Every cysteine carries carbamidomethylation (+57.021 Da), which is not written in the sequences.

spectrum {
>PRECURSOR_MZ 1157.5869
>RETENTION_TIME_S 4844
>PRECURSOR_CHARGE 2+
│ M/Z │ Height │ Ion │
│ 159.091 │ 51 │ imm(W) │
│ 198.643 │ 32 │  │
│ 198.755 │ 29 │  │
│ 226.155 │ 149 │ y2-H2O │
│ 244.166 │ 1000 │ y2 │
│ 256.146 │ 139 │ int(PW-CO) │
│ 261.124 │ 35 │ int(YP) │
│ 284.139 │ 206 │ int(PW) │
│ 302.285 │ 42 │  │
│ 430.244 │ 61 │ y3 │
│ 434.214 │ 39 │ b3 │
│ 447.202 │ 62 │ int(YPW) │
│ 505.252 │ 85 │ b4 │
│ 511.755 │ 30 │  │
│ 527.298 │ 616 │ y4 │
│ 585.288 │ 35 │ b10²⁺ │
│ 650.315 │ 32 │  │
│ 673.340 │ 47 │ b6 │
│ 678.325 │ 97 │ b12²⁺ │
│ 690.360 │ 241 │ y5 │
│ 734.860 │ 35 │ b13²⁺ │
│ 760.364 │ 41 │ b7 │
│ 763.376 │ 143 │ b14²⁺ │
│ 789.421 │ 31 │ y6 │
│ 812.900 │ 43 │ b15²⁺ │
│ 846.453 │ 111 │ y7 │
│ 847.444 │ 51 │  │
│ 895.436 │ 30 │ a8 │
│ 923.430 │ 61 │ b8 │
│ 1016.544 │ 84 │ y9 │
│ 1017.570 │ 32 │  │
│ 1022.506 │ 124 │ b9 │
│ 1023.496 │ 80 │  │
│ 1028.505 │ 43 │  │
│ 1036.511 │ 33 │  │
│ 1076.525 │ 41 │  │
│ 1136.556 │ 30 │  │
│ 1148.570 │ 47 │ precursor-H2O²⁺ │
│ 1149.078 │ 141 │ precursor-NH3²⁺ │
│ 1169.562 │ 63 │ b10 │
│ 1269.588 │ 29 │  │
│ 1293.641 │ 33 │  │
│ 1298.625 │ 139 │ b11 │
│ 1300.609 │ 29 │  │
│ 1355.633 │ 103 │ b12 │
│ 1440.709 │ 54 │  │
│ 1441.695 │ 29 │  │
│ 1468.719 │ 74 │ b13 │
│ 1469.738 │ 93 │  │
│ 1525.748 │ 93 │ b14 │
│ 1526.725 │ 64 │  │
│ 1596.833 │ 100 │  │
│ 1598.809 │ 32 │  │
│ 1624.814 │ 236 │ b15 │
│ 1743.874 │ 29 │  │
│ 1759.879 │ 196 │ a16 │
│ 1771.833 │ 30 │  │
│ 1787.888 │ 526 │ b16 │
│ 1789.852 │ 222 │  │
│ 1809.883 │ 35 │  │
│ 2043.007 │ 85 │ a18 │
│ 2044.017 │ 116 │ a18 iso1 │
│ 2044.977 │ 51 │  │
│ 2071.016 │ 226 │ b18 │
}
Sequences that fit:
  RYNAPASYVFEGIGVYPWPK [high]
Mods: none
Molecular formula: C112H156N26O28
Calculated monoisotopic mass: 2313.1582 Da
Mass error: +0.4 ppm
Share of listed intensity explained: 81%
Bond coverage: 15 of 19
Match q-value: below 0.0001
From protein: Uncharacterized protein (Esi_0103_0021, D8LCE7)
Residues: 62-81
Protein's organism: Ectocarpus siliculosus
Order not shown by the fragments: R1-N3, P5-A6, P19-K20

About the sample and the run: Species of origin: Ectocarpus siliculosus. Experimental condition: strain: Ec32; material: histones from isolated nuclei; extract: acid-extracted histones, SDS-PAGE gel band, protease digest. Digestion: trypsin. Acquired on Q Exactive HF-X with HCD.